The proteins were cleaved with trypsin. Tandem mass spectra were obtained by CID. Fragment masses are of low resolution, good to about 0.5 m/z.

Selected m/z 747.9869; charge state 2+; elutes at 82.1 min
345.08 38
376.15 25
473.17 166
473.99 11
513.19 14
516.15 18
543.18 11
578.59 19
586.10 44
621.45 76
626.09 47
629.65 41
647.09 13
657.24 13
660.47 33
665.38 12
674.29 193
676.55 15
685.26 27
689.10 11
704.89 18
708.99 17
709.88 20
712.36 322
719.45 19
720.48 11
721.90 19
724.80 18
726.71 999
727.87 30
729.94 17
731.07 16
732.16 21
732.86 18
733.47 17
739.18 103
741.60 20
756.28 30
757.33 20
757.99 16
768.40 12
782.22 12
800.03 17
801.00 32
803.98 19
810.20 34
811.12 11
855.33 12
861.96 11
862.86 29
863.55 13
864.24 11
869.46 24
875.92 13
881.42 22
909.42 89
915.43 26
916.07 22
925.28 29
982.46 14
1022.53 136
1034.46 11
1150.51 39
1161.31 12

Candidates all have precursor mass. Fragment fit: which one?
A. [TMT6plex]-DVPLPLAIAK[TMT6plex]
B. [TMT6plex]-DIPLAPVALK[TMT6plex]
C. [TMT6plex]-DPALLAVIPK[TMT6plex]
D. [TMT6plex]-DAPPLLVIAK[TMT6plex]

[TMT6plex]-DPALLAVIPK[TMT6plex], candidate C. Matched b and y fragment ions: 4 for A, 5 for B, 15 for C and 5 for D.

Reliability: near certain
Marked peaks:
b1 345.08
y1 376.15
y2 473.17
y2 13C 473.99
y3 586.10
b4 626.09
y4 685.26
y5 756.28
b6 810.20
b6 13C 811.12
y6 869.46
a7 881.42
b7 909.42
b8 1022.53
y9 1150.51